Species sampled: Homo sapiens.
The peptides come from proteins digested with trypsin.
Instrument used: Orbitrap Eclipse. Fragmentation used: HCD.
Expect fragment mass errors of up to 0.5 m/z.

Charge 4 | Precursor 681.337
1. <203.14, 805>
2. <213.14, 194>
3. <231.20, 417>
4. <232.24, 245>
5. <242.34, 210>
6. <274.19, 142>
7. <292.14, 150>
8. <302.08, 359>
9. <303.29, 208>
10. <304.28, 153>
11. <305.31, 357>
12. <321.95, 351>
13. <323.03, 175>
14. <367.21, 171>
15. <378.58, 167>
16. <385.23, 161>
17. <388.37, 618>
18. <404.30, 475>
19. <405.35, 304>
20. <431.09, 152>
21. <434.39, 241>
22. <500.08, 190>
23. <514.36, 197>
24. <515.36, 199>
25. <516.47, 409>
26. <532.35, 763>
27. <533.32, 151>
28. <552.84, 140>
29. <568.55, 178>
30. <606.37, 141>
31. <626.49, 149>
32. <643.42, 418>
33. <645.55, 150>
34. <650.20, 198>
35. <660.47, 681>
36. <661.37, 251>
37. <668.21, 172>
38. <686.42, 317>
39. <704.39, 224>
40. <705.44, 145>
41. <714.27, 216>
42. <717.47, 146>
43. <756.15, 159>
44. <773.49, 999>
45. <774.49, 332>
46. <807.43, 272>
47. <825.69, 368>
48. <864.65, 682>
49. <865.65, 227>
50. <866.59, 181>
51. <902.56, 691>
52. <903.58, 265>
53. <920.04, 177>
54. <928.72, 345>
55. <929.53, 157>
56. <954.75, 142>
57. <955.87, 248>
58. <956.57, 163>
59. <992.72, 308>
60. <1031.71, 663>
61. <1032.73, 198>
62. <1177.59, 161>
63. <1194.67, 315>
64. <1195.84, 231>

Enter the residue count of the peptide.
20 residues in total.

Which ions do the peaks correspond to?
- a2, 203.14
- b2-H2O, 213.14
- b2, 231.20
- y2, 232.24
- a3, 274.19
- b3, 302.08
- y3, 303.29
- y4, 404.30
- y5-H2O, 514.36
- y5-NH3, 515.36
- y9^2, 516.47
- y5, 532.35
- y5 13C, 533.32
- y6-NH3, 643.42
- y6, 660.47
- y6 13C, 661.37
- b6, 704.39
- b10-H2O^2, 756.15
- y7, 773.49
- y7 13C, 774.49
- y12^2, 864.65
- y8, 902.56
- y8 13C, 903.58
- y13^2, 928.72
- y9, 1031.71
- y9 13C, 1032.73
- y10-NH3, 1177.59
- y10, 1194.67
- y10 13C, 1195.84

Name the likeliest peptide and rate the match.
TEAESWYQTK(+304.21)YEELQQTAGR
Confidence in the match: very high

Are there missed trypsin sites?
1 missed: after K10.